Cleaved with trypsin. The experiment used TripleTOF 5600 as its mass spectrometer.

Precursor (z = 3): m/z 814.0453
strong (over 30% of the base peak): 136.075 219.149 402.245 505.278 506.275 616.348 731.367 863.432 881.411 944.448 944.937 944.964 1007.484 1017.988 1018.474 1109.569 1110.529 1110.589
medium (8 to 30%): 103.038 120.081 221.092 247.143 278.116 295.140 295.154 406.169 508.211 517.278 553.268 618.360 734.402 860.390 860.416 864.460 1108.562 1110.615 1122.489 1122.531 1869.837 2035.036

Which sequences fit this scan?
{"YGGQFPSRPDNVDFEDVDGVAR": "99%"}

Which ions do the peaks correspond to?
imm F at 120.081 | imm Y at 136.075 | b2 at 221.092 | b3 at 278.116 | y4 at 402.245 | b4 at 406.169 | y5 at 517.278 | b10^2 at 553.268 | y6 at 616.348 | y7 at 731.367 | y8 at 860.416 | y17^2 at 944.448 | y9 at 1007.484 | y18^2 at 1017.988 | y20^2 at 1110.529 | y10 at 1122.489 | y17-H2O at 1869.837

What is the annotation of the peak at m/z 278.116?
The peak at m/z 278.116 comes from b3, that is, the first 3 residues (YGG), charge 1+.